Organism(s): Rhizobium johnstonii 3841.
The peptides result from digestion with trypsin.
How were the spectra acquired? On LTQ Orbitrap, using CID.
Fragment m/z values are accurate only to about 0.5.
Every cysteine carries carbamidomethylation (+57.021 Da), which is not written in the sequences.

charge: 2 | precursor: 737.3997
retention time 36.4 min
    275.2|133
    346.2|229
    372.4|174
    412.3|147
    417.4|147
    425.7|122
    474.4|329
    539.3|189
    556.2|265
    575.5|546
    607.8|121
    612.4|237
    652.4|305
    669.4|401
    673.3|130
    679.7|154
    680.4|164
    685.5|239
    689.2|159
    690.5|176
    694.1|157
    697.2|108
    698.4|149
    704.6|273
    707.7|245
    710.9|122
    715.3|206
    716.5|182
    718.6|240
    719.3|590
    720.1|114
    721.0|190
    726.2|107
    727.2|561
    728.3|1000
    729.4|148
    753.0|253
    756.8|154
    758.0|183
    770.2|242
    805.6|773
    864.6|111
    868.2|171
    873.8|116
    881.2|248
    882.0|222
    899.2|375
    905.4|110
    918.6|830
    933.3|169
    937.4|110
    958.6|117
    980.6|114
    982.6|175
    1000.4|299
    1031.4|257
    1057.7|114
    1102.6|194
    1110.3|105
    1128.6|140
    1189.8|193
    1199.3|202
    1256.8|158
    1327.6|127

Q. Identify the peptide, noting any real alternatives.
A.
1. ANVSAIITETGAAGAK [almost certain, 99%]

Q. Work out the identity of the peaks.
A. 728.3 (p-H2O^2) | 918.6 (y10) | 805.6 (y9) | 575.5 (y7) | 669.4 (b7) | 899.2 (b9) | 474.4 (y6) | 652.4 (b7-NH3) | 1000.4 (b10) | 704.6 (y8) | 556.2 (b6) | 1031.4 (y11) | 346.2 (y4) | 1102.6 (y12) | 1189.8 (y13) | 539.3 (b6-NH3) | 982.6 (b10-H2O) | 372.4 (b4) | 1256.8 (b14) | 417.4 (y5) | 1128.6 (b12) | 275.2 (y3) | 1327.6 (b15) | 1057.7 (b11)

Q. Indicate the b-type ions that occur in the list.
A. b4, b6, b7, b9, b10, b11, b12, b14 and b15.

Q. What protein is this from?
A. GatB/Yqey family protein (RL3410, Q1MDS9), residues 104 to 119.